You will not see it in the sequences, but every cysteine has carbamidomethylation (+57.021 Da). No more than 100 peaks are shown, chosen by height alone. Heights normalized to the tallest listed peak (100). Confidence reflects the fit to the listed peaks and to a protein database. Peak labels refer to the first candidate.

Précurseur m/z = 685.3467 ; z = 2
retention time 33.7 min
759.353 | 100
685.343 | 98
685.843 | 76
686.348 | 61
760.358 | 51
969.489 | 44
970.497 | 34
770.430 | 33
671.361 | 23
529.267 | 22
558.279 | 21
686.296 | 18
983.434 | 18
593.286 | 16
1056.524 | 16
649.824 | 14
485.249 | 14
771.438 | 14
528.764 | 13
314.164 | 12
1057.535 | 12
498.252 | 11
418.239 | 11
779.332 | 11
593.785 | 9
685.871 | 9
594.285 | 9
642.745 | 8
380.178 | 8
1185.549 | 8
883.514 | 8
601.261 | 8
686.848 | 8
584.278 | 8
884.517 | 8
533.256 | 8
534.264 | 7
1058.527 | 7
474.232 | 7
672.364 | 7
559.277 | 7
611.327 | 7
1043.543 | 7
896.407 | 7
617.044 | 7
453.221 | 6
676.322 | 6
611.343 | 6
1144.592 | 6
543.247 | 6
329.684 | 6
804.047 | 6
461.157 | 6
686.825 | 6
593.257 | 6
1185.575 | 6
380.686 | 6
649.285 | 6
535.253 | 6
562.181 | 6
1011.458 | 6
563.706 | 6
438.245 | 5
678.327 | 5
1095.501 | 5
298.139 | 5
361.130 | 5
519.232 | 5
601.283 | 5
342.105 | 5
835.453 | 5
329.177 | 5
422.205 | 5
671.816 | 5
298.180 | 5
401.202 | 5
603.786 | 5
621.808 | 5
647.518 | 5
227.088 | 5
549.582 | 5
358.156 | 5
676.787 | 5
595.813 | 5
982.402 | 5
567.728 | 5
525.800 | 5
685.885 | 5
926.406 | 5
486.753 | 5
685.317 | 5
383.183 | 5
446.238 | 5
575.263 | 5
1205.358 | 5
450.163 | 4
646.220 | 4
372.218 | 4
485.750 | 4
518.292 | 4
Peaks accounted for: {"418.239": "y3", "533.256": "y4", "759.353": "y6", "380.178": "y6^2+", "969.489": "y8", "485.249": "y8^2+", "1056.524": "y9", "528.764": "y9^2+", "1185.575": "y10", "593.286": "y10^2+", "649.824": "y11^2+", "314.164": "b3", "401.202": "b4", "498.252": "b5", "611.343": "b6", "584.278": "y10-H2O^2+", "383.183": "b4-H2O", "685.343": "parent^2+", "485.750": "y8^2+ isotope", "593.785": "y10^2+ isotope", "594.285": "y10^2+ 2nd isotope", "685.843": "parent^2+ isotope", "760.358": "y6 isotope", "970.497": "y8 isotope", "1057.535": "y9 isotope"}
Candidates, best first:
1. ALESPIPEDKDR, 0.99
PTMs: none
Molecular formula: C58H96N16O22
Calculated monoisotopic mass: 1368.6885 Da
Precursor error: -7.0 ppm
Measured neutral mass: 1368.679 Da
Peptide ends: one end was not made by the enzyme

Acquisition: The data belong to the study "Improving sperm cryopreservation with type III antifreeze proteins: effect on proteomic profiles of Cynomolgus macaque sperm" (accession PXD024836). The sample: organism: Macaca fascicularis; material: sperm. Proteins were digested with trypsin. Data acquired on timsTOF Pro.